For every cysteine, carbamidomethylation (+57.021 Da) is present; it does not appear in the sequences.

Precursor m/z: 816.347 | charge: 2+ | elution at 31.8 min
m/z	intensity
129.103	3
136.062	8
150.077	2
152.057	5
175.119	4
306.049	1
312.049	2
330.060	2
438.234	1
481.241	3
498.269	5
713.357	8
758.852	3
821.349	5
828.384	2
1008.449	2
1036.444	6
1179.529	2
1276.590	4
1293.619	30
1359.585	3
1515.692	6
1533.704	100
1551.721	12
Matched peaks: 175.119 = y1, 481.241 = y4-NH3, 498.269 = y4, 713.357 = y6, 821.349 = b9-H3PO4, 828.384 = y7, 1036.444 = b11-H3PO4, 1179.529 = y10-NH3, 1276.590 = y11-NH3, 1293.619 = y11, 1359.585 = b14-H3PO4
Hits:
* GGGS[+79.9663]PPRDDSQPPER | probable
Molecular formula: C62H99N22O28P | Backbone bonds with an ion: 5 of 14 | Source protein: Transcription factor IIIB 90 kDa subunit (Brf1, Q8CFK2) | Protein's organism: Mus musculus | Stretches of unproven order: G1-S4, P5-D8, S10-Q11, P12-E14

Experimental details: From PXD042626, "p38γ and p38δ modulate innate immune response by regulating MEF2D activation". The sample is from Mus musculus. The study asks which substrates the alternative p38 kinases p38γ and p38δ phosphorylate in LPS-stimulated macrophages, using mice expressing kinase-inactive p38γ and lacking p38δ (KIKO), double knockout mice and wild type. Peritoneal macrophages, unstimulated or LPS-stimulated, were compared by phosphoproteomics in triplicate. Proteolysis was carried out with trypsin. Source instrument: Q Exactive HF.